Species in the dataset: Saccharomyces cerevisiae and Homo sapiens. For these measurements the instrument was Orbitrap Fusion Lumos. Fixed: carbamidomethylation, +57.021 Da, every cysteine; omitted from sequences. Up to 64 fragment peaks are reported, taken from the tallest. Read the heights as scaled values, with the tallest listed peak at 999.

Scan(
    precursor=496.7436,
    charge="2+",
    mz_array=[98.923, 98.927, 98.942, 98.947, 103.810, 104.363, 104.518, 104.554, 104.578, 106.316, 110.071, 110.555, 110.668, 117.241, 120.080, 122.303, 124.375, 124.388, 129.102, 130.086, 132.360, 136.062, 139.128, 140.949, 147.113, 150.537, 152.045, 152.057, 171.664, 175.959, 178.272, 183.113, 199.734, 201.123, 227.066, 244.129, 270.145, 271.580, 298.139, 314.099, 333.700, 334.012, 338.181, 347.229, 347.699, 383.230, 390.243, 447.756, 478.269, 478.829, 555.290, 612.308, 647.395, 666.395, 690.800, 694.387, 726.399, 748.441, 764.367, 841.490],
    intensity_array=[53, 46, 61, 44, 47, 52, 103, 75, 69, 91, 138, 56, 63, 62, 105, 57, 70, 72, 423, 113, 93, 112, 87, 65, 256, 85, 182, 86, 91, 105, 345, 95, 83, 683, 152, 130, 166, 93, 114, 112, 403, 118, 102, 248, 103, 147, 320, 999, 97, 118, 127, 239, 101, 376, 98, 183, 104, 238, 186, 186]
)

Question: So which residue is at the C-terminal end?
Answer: Lysine, symbol K.

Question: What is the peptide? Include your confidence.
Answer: DIS[+79.9663]LHSLK
Estimated confidence: 95%

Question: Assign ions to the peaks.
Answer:
| m/z | ion |
|---|---|
| 147.11 | y1 |
| 347.23 | y3 |
| 764.37 | y6 |
| 129.10 | y1-H2O |
| 130.09 | y1-NH3 |
| 666.40 | y6-H3PO4 |
| 333.70 | y6-H3PO4(2+) |
| 390.24 | y7-H3PO4(2+) |
| 298.14 | b3-H3PO4 |
| 201.12 | a2 |
| 447.76 | prec-H3PO4(2+) |
| 338.18 | int. LHS |
| 110.07 | immonium H |

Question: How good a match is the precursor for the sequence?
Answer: The calculated m/z comes out at 496.7443, for an error of -1.3 ppm.

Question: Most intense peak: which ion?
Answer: The ion prec-H3PO4(2+) gives the peak at m/z 447.756; it corresponds to the whole peptide after loss of phosphoric acid.

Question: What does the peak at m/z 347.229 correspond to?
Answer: mz=347.229; ion=y3; description=the last 3 residues (SLK), charge 1+